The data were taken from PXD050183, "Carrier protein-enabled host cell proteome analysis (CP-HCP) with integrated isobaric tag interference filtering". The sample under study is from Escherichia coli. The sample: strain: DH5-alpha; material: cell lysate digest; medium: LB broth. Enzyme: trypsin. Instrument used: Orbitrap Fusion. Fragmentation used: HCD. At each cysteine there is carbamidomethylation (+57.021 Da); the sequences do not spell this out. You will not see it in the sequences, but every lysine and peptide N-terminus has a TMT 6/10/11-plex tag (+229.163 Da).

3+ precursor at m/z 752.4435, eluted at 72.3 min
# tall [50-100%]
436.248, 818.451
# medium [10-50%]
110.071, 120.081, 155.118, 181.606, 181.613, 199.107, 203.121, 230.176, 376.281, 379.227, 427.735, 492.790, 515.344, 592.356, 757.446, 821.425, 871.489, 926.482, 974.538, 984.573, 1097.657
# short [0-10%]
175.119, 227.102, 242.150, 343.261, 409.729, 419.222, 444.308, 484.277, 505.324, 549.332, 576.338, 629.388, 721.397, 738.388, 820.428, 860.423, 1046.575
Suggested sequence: ITANQNLIIAGVPESEK [very high]
Elemental formula: C94[13C]8H173N23[15N]2O31 | Precursor mass error: +6.6 ppm | Source protein: Sulfite reductase [NADPH] hemoprotein beta-component (cysI, Q8X7U2) | Location: 392-408 | Measured neutral mass: 2254.309 Da | Order not fixed by the main ion series: I9-A10, G11-V12
Labelled peaks: y5 = 818.45, b6 = 871.49, b7 = 984.57, y3 = 592.36, y1 = 376.28, y7 = 974.54, b8 = 1097.66, b5 = 757.45, b3 = 515.34, internal PE-CO = 199.11, b2 = 444.31, b4 = 629.39, internal IAG = 242.15, y4 = 721.40, b1 = 343.26, y2 = 505.32, y5^2+ = 409.73, internal PE = 227.10